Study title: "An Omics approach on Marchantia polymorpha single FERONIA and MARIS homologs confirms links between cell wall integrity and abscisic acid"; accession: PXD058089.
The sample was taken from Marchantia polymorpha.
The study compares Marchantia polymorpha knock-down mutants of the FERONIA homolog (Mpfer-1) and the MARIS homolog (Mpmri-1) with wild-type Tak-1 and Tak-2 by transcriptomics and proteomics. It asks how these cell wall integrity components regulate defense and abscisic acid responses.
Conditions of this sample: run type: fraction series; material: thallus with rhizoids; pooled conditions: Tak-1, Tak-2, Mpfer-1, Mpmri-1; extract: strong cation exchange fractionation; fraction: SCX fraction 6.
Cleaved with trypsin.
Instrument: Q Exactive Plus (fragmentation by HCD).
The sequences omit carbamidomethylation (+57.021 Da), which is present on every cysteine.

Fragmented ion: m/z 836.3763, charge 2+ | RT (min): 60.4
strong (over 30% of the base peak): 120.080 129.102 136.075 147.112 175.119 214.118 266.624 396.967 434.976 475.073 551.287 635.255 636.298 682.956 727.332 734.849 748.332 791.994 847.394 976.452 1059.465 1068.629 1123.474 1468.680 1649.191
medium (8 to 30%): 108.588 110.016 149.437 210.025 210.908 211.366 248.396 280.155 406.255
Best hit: VNYTAM(+15.99)EVLNGECR
Chance of being right: 99%
Other possibilities: none close
Modifications: oxidation on M6
Chemical formula: C68H110N20O25S2
Monoisotopic mass: 1670.7392 Da
Precursor mass error: -0.7 ppm
Explained intensity: 37%
Cleavages seen: 7 of 13
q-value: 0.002
Precursor neutral mass: 1670.738 Da
Order not shown by the fragments: V1-N2, Y3-A5, N10-C13
Peak identities: 136.08 is immonium Y | 175.12 is y1 | 214.12 is b2 | 635.26 is y5 | 748.33 is y6 | 847.39 is y7 | 976.45 is y8 | 1123.47 is y9